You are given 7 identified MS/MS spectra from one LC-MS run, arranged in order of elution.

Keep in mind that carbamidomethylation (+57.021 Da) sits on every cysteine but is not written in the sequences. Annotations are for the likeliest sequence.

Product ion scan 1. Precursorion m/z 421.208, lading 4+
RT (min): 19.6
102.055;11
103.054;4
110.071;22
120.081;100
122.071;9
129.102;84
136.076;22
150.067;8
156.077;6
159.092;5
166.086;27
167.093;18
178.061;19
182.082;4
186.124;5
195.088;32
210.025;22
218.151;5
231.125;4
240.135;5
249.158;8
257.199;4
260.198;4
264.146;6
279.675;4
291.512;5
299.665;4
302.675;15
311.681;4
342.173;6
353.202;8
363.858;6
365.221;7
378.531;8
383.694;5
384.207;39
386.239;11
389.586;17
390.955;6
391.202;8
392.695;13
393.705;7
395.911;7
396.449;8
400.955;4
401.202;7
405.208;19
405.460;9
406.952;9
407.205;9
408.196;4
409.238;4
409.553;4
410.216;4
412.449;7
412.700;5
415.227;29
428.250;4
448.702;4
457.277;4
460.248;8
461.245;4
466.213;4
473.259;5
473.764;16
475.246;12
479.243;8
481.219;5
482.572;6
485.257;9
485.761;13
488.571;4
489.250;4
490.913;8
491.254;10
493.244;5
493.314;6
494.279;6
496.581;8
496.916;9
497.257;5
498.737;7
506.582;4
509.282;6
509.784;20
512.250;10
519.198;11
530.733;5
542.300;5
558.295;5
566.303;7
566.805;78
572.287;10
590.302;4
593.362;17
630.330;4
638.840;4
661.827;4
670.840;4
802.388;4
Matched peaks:
m/z 102.06: imm. E
m/z 110.07: imm. H
m/z 120.08: imm. F
m/z 166.09: y1
m/z 167.09: a2
m/z 195.09: b2
m/z 302.68: y5-H2O^2
m/z 311.68: y5^2
m/z 342.17: b6^2
m/z 365.22: y3
m/z 383.69: b7-H2O^2
m/z 386.24: int. EKK
m/z 392.70: b7^2
m/z 405.21: prec-CH4SO^4
m/z 405.46: prec-CH4SO^4 iso1
m/z 406.95: y13^4
m/z 407.21: y13^4 iso1
m/z 457.28: int. EKKA
m/z 466.21: b8^2
m/z 482.57: b12^3
m/z 493.31: y4
m/z 496.58: y12^3
m/z 496.92: y12^3 iso1
m/z 530.73: b9^2
Candidate peptides:
- GHGRFQTM[Oxidation]EEKKAF, firm, 99%
Cleavages seen: 10 of 13
Species: Homo sapiens
Residues the ladder does not order: G3-Q6

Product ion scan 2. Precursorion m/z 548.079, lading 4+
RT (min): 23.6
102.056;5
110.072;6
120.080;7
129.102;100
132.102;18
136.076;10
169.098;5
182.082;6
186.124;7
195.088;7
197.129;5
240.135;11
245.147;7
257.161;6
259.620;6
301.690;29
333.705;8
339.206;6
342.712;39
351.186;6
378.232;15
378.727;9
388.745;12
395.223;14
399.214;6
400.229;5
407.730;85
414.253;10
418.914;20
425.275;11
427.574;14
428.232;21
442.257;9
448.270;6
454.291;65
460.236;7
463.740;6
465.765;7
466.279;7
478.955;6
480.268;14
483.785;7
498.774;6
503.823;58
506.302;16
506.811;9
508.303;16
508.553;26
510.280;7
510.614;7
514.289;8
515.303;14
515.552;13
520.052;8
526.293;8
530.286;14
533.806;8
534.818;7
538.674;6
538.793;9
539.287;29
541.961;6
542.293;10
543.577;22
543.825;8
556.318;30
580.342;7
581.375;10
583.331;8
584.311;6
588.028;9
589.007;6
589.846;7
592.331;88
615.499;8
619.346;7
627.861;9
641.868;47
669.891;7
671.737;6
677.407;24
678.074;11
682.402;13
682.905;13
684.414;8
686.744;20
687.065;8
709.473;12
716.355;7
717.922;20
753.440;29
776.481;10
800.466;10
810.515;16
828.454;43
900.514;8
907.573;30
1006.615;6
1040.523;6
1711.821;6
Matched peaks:
m/z 102.06: imm. E
m/z 132.10: y1
m/z 186.12: int. GK
m/z 197.13: int. VP
m/z 257.16: int. AGK
m/z 333.71: b6-H2O^2
m/z 342.71: b6^2
m/z 378.23: b7^2
m/z 395.22: b12^3
m/z 400.23: a4
m/z 425.28: y4
m/z 428.23: b4
m/z 442.26: b9^2
m/z 454.29: y8^2
m/z 478.96: y14^3
m/z 503.82: y9^2
m/z 506.30: b10^2
m/z 534.82: b11^2
m/z 539.29: b5-NH3
m/z 543.58: prec-H2O^4
m/z 543.83: prec-NH3^4
m/z 556.32: b5
m/z 581.38: y5
m/z 583.33: b12-H2O^2
m/z 588.03: y17^3
m/z 589.01: b17^3
m/z 589.85: y11^2
m/z 592.33: b12^2
m/z 641.87: b13^2
m/z 677.41: int. PTKRPP
m/z 682.40: y13^2
m/z 682.91: y13^2 iso1
m/z 684.41: b6
m/z 686.74: b20^3
m/z 709.47: y6
m/z 717.92: y14^2
m/z 753.44: y15^2
m/z 810.52: y7
m/z 907.57: y8
Candidate peptides:
- ARAEKKAAGKGDVPTKRPPVL, firm, 99%
Cleavages seen: 15 of 20
Species: Homo sapiens
Residues the ladder does not order: A1-E4, P18-V20

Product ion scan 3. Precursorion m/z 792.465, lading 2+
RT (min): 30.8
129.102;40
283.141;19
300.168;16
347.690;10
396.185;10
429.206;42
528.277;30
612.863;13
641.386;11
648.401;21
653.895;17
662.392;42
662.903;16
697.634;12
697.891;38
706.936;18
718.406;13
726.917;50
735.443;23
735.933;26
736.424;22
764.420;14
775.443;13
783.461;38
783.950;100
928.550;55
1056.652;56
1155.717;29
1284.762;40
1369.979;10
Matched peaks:
m/z 283.14: b3-NH3
m/z 300.17: b3
m/z 429.21: b4
m/z 528.28: b5
m/z 612.86: b11^2
m/z 662.39: b12^2
m/z 706.94: y12^2
m/z 718.41: b13-NH3^2
m/z 726.92: b13^2
m/z 735.44: y13^2
m/z 783.46: prec-H2O^2
m/z 783.95: prec-NH3^2
m/z 928.55: y8
m/z 1056.65: y9
m/z 1155.72: y10
m/z 1284.76: y11
Candidate peptides:
- NGKEVKGKRINVEL, firm, 99%
Cleavages seen: 9 of 13
Species: Homo sapiens
Residues the ladder does not order: G7-N11

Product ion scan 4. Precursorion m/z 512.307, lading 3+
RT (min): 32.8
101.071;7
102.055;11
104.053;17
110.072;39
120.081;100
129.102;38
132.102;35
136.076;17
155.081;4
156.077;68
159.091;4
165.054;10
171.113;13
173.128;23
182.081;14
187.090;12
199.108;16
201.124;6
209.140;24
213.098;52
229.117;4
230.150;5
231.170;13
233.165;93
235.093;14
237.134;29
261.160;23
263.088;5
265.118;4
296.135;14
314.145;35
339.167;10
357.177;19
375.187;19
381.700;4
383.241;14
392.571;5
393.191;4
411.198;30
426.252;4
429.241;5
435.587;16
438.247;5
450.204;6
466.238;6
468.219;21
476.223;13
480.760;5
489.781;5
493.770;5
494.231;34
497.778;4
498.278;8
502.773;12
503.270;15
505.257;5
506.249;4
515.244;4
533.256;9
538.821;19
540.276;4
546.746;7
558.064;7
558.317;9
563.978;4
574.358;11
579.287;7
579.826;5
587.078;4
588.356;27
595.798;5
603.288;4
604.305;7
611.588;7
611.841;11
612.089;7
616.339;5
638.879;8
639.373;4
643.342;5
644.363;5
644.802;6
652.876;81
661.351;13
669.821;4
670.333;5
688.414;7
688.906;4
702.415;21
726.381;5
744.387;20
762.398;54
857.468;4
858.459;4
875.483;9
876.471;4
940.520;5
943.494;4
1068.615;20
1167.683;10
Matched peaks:
m/z 101.07: imm. Q
m/z 102.06: imm. E
m/z 110.07: imm. H
m/z 132.10: y1
m/z 209.14: a2
m/z 231.17: y2
m/z 237.13: b2
m/z 538.82: b9^2
m/z 588.36: b10^2
m/z 644.36: y6
m/z 652.88: b11^2
m/z 702.42: b12^2
Candidate peptides:
- HVKKIREGQVEVL, firm, 99%
Cleavages seen: 6 of 12
Species: Homo sapiens
Residues the ladder does not order: H1-V2, K3-E7, G8-Q9

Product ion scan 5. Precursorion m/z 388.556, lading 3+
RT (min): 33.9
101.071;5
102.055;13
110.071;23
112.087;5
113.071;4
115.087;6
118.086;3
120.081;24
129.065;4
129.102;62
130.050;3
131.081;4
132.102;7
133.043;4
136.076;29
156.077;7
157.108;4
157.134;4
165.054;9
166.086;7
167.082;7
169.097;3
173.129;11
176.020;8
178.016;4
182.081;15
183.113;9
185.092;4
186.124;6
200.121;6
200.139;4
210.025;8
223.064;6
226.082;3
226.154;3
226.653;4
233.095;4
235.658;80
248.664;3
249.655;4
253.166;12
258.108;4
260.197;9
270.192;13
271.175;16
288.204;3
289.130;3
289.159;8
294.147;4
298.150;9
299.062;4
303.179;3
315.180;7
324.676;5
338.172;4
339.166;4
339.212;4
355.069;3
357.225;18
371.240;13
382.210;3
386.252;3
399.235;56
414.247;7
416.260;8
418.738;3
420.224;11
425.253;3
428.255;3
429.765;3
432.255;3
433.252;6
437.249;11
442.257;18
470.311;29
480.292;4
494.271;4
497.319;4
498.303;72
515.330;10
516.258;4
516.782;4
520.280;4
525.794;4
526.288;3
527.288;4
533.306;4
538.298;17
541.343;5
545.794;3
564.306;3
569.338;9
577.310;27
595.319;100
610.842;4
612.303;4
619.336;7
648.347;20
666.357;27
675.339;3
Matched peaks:
m/z 101.07: int. AG-CO
m/z 102.06: imm. E
m/z 112.09: imm. R-NH3
m/z 129.07: int. AG
m/z 136.08: imm. Y
m/z 182.08: y1
m/z 200.12: b3^2
m/z 249.66: b4^2
m/z 253.17: b2-NH3
m/z 270.19: b2
m/z 289.16: y5-H2O^2
m/z 315.18: int. GTR
m/z 324.68: y6-H2O^2
m/z 339.21: int. TRV-H2O
m/z 357.23: int. TRV
m/z 371.24: a3
m/z 382.21: b3-NH3
m/z 399.24: b3
m/z 414.25: int. GTRV
m/z 420.22: y3-NH3
m/z 433.25: b8-H2O^2
m/z 437.25: y3
m/z 442.26: b8^2
m/z 470.31: a4
m/z 480.29: b4-H2O
m/z 498.30: b4
m/z 516.78: y9-H2O^2
m/z 538.30: y4
m/z 541.34: a5
m/z 569.34: b5
m/z 577.31: y5-H2O
m/z 595.32: y5
m/z 648.35: y6-H2O
m/z 666.36: y6
Candidate peptides:
- LREVAGTRVY, firm, 99%
Cleavages seen: 8 of 9
Species: Homo sapiens
Residues the ladder does not order: L1-R2

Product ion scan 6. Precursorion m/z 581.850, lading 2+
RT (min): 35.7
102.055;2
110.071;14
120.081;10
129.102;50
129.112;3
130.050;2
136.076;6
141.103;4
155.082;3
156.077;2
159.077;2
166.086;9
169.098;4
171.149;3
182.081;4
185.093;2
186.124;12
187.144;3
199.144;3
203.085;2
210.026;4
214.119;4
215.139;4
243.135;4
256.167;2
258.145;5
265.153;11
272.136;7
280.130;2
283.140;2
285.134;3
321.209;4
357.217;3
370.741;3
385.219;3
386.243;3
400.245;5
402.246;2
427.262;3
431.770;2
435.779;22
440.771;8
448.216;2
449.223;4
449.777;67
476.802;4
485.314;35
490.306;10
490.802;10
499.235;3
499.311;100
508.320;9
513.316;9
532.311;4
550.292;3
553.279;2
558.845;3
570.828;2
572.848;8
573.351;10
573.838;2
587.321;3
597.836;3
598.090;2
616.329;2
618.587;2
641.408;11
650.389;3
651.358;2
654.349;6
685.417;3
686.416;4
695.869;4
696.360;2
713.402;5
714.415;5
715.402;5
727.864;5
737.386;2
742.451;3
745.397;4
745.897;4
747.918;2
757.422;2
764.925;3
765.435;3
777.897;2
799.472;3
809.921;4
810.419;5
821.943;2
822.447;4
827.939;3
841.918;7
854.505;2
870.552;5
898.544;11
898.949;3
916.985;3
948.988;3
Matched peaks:
m/z 120.08: imm. F
m/z 129.11: a1
m/z 159.08: int. TG
m/z 166.09: y1
m/z 171.15: int. VV-CO
m/z 199.14: int. VV
m/z 256.17: int. GVV
m/z 258.15: int. TGV
m/z 265.15: y2
m/z 272.14: b2
m/z 321.21: b5^2
m/z 385.22: b3
m/z 386.24: int. KTGV
m/z 400.25: b7^2
m/z 440.77: b8-H2O^2
m/z 449.78: b8^2
m/z 490.31: b9-H2O^2
m/z 490.80: b9-NH3^2
m/z 499.31: b9^2
m/z 513.32: b4
m/z 572.85: prec-H2O^2
m/z 573.35: prec-H2O^2 iso1
m/z 641.41: b5
m/z 650.39: y6
m/z 742.45: b6
m/z 799.47: b7
m/z 870.55: a8
m/z 898.54: b8
Candidate peptides:
- RDIKKTGVVF, firm, 99%
Cleavages seen: 8 of 9
Species: Homo sapiens
Residues the ladder does not order: R1-D2

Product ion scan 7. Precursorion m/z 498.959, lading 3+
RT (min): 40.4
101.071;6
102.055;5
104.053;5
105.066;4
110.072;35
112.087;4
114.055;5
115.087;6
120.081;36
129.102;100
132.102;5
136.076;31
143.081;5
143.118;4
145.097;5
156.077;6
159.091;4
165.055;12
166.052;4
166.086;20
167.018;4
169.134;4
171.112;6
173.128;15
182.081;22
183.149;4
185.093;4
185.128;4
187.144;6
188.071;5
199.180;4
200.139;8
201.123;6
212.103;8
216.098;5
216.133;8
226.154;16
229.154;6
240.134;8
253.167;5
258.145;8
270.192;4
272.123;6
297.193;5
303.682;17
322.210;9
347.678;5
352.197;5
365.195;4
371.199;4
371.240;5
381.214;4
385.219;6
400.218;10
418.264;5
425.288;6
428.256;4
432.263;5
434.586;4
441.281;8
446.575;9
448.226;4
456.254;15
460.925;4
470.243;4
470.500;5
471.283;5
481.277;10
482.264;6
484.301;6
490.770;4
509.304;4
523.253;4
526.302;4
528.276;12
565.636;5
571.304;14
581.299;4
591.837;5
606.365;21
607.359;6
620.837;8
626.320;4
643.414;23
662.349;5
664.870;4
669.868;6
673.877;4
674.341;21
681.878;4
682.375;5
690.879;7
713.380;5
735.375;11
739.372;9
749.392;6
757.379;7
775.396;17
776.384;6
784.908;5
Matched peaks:
m/z 101.07: imm. Q
m/z 114.06: b1
m/z 132.10: y1
m/z 185.09: b2
m/z 201.12: y2-H2O
m/z 322.21: y6^2
m/z 400.22: b4
m/z 418.26: y4
m/z 484.30: y9^2
m/z 528.28: b5
m/z 591.84: y11^2
m/z 643.41: y6
m/z 673.88: b13-NH3^2
m/z 739.37: b7
Candidate peptides:
- [Acetyl]-AAKSQPNIPKAKSL, good, 90%
Cleavages seen: 9 of 13
Species: Homo sapiens
Residues the ladder does not order: P6-N7, P9-K10, A11-S13

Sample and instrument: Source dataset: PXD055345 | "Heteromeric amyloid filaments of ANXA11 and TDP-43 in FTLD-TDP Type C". Source species: Homo sapiens. Sarkosyl-insoluble filaments were extracted from cortex of individuals with FTLD-TDP Type C and analysed by chymotryptic peptide mass spectrometry. The aim was to identify the proteins that make up the filaments, including ANXA11 together with TDP-43. Runs are STAGE-tip peptide fractions from two individuals. Recorded for this sample: material: prefrontal cortex, sarkosyl-insoluble filament extract; clinical group: FTLD-TDP type C; extract: sarkosyl-insoluble, chymotrypsin digest; fraction: 4. The sample was digested using chymotrypsin. Peptides were fragmented with HCD and the spectra were recorded on Q Exactive Plus.